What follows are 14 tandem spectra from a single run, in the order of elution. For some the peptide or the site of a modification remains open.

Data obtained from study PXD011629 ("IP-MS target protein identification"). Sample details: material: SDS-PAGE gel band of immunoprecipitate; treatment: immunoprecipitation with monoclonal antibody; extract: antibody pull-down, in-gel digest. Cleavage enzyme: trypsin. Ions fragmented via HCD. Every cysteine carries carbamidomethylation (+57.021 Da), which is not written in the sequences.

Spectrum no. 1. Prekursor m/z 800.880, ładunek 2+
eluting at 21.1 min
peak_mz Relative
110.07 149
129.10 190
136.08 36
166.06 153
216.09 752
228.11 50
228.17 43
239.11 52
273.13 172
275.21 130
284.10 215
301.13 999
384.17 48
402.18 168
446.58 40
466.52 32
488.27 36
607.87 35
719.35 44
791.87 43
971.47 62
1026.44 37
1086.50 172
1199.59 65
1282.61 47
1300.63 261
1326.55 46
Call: no peptide assigned

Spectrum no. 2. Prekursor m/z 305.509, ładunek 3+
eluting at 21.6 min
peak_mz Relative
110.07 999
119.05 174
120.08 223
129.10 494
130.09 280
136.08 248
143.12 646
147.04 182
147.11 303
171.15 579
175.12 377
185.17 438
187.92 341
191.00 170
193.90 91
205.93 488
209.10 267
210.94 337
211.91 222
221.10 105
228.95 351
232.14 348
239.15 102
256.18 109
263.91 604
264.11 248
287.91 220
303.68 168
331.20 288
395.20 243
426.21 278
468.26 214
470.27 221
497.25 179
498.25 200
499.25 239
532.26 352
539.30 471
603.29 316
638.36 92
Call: LVVAHM(ox)TK
Probability correct: 0.80
Other possibilities: none in contention
Marked peaks:
110.07: immonium H
129.10: y1-H2O
130.09: y1-NH3
147.11: y1
185.17: a2
331.20: y3-CH4SO
395.20: y3
468.26: y4-CH4SO
532.26: y4
539.30: y5-CH4SO
603.29: y5
638.36: y6-CH4SO

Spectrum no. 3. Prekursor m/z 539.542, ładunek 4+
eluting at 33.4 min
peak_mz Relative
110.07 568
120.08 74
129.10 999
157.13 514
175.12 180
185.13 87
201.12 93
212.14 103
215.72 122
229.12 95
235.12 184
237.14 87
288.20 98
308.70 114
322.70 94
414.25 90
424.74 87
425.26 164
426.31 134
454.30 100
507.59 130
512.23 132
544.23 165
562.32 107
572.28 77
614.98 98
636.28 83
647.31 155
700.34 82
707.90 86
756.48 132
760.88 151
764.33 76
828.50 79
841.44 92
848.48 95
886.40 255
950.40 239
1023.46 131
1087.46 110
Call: ALKPPHVILVHGEQNEM(ox)AR
Probability correct: 0.90
Other possibilities: none in contention
Marked peaks:
110.07: immonium H
157.13: a2
175.12: y1
185.13: b2
322.70: b6++
512.23: y9-CH4SO++
544.23: y9++
572.28: y5-CH4SO
614.98: y16+++
636.28: y5
700.34: y6-CH4SO
764.33: y6
886.40: y8-CH4SO
950.40: y8
1023.46: y9-CH4SO
1087.46: y9

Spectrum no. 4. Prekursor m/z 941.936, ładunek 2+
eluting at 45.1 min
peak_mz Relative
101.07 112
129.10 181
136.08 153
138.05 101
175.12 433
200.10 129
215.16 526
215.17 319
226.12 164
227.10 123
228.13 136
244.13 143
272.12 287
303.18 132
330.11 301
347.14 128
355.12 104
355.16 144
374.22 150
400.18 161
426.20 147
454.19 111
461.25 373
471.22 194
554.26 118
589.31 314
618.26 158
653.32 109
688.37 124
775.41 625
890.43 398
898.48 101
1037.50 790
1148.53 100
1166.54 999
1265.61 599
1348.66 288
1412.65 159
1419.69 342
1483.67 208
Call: none found

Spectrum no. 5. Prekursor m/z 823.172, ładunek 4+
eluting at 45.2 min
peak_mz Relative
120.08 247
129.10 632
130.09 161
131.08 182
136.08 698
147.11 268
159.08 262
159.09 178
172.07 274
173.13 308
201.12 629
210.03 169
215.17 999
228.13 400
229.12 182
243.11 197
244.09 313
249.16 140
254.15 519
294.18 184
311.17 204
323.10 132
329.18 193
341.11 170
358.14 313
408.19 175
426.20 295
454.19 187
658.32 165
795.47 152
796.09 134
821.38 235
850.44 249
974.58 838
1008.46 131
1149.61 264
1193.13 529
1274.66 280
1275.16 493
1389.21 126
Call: ASLNGADIYSGCCTLKIEYAKPTRLNVFK
Probability correct: 0.90
Other possibilities: none in contention
Marked peaks:
120.08: immonium F
129.10: y1-H2O
130.09: y1-NH3
131.08: a2
136.08: immonium Y
147.11: y1
159.08: b2
243.11: int(NGA)
244.09: int(GAD)
254.15: y4++
294.18: y2
358.14: int(NGAD)
426.20: b5-NH3
974.58: y8
1149.61: y19++
1193.13: y20++
1274.66: y21++
1275.16: y21++ isotope

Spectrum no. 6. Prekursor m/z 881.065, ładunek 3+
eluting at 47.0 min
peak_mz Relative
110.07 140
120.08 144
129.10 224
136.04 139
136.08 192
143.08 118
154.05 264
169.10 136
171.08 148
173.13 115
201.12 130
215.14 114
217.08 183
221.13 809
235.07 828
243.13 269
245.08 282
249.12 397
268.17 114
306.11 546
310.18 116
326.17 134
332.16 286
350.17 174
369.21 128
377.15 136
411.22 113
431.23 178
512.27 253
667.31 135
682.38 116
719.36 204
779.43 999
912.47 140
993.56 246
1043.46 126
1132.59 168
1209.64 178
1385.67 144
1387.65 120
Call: M(ox)SVDYISFSAHTDYQQTSEFIR
Probability correct: 0.60
Other possibilities: none in contention
Marked peaks:
110.07: immonium H
120.08: immonium F
136.08: immonium Y
171.08: b2-CH4SO
235.07: b2
326.17: y5++
1387.65: y11

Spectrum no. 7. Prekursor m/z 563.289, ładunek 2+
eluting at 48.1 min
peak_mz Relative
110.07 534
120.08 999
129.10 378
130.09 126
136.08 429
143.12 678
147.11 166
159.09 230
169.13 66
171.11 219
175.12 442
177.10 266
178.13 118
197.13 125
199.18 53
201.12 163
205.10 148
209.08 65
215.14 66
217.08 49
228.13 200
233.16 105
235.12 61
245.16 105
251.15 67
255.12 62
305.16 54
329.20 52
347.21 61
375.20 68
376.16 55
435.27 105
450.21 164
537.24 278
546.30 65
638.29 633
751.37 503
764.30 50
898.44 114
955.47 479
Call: none found

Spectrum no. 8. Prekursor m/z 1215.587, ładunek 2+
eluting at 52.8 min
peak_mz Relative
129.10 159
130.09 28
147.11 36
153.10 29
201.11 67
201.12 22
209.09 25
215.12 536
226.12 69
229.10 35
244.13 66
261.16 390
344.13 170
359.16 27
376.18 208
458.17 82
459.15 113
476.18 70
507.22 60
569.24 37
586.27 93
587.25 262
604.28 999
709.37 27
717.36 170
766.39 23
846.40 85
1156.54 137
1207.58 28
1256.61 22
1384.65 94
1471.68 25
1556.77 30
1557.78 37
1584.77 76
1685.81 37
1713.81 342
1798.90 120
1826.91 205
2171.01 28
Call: IREYFGGFGEVESIELPMDNK
Probability correct: 0.99
Other possibilities: none in contention
Marked peaks:
129.10: y1-H2O
130.09: y1-NH3
147.11: y1
201.11: int(PM-CO)
201.12: int(SI)
229.10: int(PM)
244.13: y2-NH3
261.16: y2
344.13: int(PMD)
359.16: y3-NH3
376.18: y3
458.17: int(PMDN)
507.22: y4
586.27: y5-H2O
587.25: y5-NH3
604.28: y5
709.37: b5
717.36: y6
766.39: b6
846.40: y7
1156.54: b10
1256.61: y11-H2O
1384.65: b12
1471.68: b13
1556.77: a14
1557.78: a14 isotope
1584.77: b14
1713.81: b15
1798.90: a16
1826.91: b16

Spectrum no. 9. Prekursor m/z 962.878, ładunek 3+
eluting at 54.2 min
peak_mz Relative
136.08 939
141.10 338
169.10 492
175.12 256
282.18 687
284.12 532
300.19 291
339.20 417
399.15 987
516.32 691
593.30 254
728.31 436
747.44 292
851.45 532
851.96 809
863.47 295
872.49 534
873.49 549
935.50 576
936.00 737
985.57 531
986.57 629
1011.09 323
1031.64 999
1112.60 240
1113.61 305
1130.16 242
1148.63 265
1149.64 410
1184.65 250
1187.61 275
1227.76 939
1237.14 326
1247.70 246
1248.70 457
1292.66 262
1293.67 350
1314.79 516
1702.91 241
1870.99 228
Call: TSPLQTPAAPGAAAGPALSPVPPVVHLTLR
Probability correct: 0.60
Other possibilities: none in contention
Marked peaks:
175.12: y1
282.18: int(PAL)
339.20: int(PLQ)
516.32: y9++
1031.64: y9
1130.16: y24++
1184.65: b26-NH3++
1227.76: y11
1314.79: y12

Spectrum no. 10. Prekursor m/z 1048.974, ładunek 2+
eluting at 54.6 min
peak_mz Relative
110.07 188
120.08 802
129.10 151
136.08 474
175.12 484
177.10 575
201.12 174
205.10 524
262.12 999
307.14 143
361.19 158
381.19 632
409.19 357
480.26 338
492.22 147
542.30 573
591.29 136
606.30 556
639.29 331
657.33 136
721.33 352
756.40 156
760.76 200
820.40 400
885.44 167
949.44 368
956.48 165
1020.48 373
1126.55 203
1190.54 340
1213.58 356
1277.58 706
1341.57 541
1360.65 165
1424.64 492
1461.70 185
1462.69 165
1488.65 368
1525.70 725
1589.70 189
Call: unknown

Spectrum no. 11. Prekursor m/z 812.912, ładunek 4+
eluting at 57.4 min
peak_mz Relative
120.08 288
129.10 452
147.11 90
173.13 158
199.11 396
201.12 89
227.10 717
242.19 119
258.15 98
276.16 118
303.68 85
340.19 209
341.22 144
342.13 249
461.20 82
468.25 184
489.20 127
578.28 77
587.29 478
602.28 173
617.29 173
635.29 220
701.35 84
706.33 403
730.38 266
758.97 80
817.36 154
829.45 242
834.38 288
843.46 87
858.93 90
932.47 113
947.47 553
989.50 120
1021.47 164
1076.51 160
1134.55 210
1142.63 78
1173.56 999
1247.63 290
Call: IKWDEYGEIIKPEDFLVPELQATEEEK
Probability correct: 0.99
Other possibilities: none in contention
Marked peaks:
120.08: immonium F
129.10: y1-H2O
147.11: y1
199.11: int(PE-CO)
227.10: int(PE)
242.19: b2
258.15: y2-H2O
276.16: y2
340.19: int(PEL)
342.13: int(PED)
468.25: int(PELQ)
489.20: int(PEDF)
578.28: y10-H2O++
587.29: y10++
602.28: int(PEDFL)
635.29: y5
701.35: int(PEDFLV)
706.33: y6
817.36: y7-NH3
834.38: y7
858.93: b14++
932.47: b15++
947.47: y8
1021.47: b8
1076.51: y9
1134.55: b9
1173.56: y10
1247.63: b10

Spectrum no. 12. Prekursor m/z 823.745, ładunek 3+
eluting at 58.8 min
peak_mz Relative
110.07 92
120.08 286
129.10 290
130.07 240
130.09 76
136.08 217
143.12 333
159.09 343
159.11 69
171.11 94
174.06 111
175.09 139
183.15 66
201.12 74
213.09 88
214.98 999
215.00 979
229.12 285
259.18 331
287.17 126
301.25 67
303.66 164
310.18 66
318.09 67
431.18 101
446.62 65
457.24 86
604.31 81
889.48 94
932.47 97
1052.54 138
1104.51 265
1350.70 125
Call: unassigned

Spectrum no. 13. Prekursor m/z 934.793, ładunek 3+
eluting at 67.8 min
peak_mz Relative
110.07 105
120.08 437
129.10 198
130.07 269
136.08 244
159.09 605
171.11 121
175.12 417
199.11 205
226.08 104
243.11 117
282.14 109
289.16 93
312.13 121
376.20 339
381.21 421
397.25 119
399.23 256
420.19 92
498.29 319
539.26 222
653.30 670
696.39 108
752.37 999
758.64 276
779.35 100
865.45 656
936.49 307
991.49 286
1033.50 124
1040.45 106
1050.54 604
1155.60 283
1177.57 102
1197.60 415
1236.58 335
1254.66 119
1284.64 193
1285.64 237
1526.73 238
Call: not identified

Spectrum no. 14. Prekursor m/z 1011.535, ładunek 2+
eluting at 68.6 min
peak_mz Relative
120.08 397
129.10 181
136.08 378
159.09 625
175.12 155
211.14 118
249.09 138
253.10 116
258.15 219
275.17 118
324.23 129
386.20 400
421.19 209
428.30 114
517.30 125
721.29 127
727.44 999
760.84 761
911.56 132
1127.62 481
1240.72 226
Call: SFWM(ox)TLLTDALPLLEQK
Probability correct: 0.90
Other possibilities: none in contention
Marked peaks:
120.08: immonium F
129.10: y1-H2O
159.09: immonium W
211.14: int(LP)
249.09: int(M(ox)T)
258.15: y2-NH3
275.17: y2
324.23: int(LPL)
386.20: y3-H2O
421.19: b3
517.30: y4
727.44: y6
911.56: y8
1127.62: y10
1240.72: y11